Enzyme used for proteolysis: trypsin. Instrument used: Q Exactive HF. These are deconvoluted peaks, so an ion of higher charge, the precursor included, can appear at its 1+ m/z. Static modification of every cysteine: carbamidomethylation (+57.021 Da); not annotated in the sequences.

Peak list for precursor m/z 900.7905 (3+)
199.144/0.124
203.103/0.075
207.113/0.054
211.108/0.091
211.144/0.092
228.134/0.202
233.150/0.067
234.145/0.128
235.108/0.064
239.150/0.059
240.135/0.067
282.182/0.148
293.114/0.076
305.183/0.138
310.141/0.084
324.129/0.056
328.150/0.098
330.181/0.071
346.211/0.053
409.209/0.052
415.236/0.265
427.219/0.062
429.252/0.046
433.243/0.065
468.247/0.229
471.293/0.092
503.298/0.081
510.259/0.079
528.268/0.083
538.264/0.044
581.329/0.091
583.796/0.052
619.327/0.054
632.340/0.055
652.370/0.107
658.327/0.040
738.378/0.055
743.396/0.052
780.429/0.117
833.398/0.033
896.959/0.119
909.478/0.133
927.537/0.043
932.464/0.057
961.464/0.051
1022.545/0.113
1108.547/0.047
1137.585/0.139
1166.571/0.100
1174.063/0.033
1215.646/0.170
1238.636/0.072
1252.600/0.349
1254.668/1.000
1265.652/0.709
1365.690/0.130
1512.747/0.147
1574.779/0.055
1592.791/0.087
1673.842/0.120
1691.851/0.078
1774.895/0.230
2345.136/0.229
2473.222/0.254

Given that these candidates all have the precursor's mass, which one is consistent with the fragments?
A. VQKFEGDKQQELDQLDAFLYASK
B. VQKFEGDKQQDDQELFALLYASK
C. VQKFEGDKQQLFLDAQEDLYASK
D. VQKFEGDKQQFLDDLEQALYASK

VQKFEGDKQQFLDDLEQALYASK, listed as D.

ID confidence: confident
Marked peaks:
b_2-NH3	211.108
b_2	228.134
y_2	234.145
y_3	305.183
y_4	468.247
b_4	503.298
y_5	581.329
b_5	632.340
y_6	652.370
y_7	780.429
y_8	909.478
y_9	1022.545
b_19-NH3++	1108.547
y_10	1137.585
y_11	1252.600
y_12	1365.690
y_13	1512.747
y_20	2345.136
y_21	2473.222